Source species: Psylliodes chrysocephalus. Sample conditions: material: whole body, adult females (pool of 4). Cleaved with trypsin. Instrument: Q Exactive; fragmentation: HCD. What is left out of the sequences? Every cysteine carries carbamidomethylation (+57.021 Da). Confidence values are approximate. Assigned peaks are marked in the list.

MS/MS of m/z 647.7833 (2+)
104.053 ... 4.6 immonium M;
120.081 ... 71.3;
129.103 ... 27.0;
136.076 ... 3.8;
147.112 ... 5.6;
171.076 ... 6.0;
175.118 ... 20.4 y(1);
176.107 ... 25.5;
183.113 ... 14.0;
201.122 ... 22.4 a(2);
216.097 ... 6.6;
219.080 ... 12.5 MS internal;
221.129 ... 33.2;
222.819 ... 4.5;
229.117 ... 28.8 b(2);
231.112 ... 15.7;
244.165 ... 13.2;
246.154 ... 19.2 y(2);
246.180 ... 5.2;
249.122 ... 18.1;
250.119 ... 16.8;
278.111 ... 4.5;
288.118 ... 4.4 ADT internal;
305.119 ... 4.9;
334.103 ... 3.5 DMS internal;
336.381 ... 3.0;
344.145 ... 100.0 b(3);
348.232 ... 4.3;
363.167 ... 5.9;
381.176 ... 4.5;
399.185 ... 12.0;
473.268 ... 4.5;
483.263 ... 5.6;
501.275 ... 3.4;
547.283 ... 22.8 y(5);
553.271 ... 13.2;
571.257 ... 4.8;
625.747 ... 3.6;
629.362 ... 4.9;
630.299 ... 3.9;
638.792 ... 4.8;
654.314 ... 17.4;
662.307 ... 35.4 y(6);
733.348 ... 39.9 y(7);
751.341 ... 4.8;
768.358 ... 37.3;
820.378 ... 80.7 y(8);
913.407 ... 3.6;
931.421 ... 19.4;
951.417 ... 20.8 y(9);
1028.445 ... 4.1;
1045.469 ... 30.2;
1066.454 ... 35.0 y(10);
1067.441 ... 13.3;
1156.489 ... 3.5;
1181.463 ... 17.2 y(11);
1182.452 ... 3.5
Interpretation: LDDMSADTAEAR 99%
Modifications: none | Calculated monoisotopic mass: 1293.5507 Da | Intensity explained: 49% | Protein: ATP-binding cassette sub-family F member 2 (PSYICH_LOCUS14820, A0A9P0GHY1) | Protein positions: 204-215 | Species: Psylliodes chrysocephalus | Observed mass: 1293.552 Da